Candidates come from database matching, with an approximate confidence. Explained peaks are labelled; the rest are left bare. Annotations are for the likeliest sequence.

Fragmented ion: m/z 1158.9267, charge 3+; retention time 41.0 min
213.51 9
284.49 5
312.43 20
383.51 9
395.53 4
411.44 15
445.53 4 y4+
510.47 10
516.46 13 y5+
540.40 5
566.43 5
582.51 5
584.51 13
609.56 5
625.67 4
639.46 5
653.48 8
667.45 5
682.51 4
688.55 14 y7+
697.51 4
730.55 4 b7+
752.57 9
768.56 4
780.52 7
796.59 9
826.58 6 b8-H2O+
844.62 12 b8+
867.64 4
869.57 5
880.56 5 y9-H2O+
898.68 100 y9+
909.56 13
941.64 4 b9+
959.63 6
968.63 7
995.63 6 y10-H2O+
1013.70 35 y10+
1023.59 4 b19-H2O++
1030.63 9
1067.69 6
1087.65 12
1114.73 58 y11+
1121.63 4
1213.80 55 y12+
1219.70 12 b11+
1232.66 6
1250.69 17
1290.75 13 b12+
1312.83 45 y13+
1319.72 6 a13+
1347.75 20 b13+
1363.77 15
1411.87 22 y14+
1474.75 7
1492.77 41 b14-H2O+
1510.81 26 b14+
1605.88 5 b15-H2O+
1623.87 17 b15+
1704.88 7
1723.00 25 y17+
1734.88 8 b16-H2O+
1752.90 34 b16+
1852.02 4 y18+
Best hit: FIPGTLTNPDYAGYIEPDVVVVTDPIGDAQAVK
Confidence in the match: very high, 99%
Formula: C159H244N36O51; Theoretical neutral mass: 3473.7606 Da; Precursor error: -0.7 ppm; Intensity explained: 68%; Observed mass: 3473.758 Da

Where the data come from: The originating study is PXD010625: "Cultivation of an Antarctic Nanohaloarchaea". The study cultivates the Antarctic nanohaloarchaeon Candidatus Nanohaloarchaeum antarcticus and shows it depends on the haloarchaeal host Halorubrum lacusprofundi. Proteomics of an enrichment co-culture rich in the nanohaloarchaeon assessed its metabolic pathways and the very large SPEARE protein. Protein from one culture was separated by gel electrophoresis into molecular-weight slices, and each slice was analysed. Protein cleavage by trypsin. Spectra were acquired on Orbitrap Fusion Lumos. Fragment tolerance: 0.5 m/z.